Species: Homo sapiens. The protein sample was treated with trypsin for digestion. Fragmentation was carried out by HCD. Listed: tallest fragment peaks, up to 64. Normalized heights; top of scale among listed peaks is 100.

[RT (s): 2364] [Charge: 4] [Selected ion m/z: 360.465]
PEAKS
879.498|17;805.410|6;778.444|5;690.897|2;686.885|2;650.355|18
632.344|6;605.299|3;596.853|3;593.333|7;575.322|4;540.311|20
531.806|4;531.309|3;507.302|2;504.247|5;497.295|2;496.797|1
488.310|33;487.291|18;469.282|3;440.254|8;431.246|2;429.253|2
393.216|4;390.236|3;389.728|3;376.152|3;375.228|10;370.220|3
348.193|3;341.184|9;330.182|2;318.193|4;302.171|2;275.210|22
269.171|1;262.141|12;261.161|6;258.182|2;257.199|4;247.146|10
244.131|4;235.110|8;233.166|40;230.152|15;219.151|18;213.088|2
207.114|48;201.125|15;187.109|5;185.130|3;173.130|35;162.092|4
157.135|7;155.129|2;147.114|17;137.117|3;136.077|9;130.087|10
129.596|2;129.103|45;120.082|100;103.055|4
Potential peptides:
- VFISITKYPDKK [99%]
Mods: none; Molecular formula: C69H111N15O18; Share of listed intensity explained: 75%; From protein: Ceramide synthase 5 (CERS5, Q8N5B7); Location: 95-106; Protein's organism: Homo sapiens
Identified fragments:
120.082 → Imm-F
129.103 → y1-H2O+
129.596 → y2-NH3++
130.087 → y1-NH3+
136.077 → Imm-Y
147.114 → y1+
173.130 → int IS-CO
187.109 → y3-NH3++
201.125 → int IS
213.088 → int PD
219.151 → a2+
230.152 → int TK
233.166 → int FI-CO
244.131 → int DK
247.146 → b2+
257.199 → y2-H2O+
258.182 → y2-NH3+
261.161 → int FI
275.210 → y2+
302.171 → int SIT
330.182 → int FIS-H2O
341.184 → int PDK
348.193 → int FIS
376.152 → int YPD
389.728 → y6++
390.236 → y3+
393.216 → int TKY
429.253 → b4-H2O+
431.246 → y7-H2O++
440.254 → y7++
469.282 → y4-H2O+
487.291 → y4+
496.797 → y8++
497.295 → y8++ M+1
504.247 → int KYPD
531.309 → y9-H2O++
540.311 → y9++
596.853 → y10++
632.344 → y5-H2O+
650.355 → y5+
778.444 → y6+
879.498 → y7+